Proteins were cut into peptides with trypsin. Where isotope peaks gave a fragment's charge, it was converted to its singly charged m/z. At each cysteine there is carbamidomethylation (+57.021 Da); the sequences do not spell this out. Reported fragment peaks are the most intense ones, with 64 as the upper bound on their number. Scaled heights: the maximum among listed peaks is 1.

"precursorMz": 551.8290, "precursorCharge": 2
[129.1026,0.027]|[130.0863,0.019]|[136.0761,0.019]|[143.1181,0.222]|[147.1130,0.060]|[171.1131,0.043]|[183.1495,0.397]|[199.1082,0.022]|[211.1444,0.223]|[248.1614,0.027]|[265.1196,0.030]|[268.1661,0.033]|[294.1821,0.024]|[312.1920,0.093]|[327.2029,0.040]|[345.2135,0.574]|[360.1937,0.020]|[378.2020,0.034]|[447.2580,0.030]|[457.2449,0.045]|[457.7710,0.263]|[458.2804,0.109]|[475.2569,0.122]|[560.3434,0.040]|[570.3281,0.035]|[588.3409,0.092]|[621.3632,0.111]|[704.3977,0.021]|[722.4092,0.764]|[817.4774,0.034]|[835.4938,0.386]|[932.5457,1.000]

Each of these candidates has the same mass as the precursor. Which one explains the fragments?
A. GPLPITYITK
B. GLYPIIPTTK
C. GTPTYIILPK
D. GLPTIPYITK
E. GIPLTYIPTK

E
Matching the b and y ions to the spectrum gives 4 for A, 4 for B, 1 for C, 7 for D and 9 for E.

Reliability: firm, 99%
Fragment assignments:
147.1130  y1
248.1614  y2
345.2135  y3
621.3632  y5
722.4092  y6
835.4938  y7
932.5457  y8
171.1131  b2
268.1661  b3
129.1026  y1-H2O
130.0863  y1-NH3
327.2029  y3-H2O
704.3977  y6-H2O
817.4774  y7-H2O
457.7710  y8-H2O++
143.1181  a2
183.1495  internal IP-CO
199.1082  internal PT
211.1444  internal IP
265.1196  internal TY
294.1821  internal PLT-H2O
312.1920  internal PLT
360.1937  internal LTY-H2O
378.2020  internal LTY
475.2569  internal PLTY
588.3409  internal PLTYI
136.0761  Imm-Y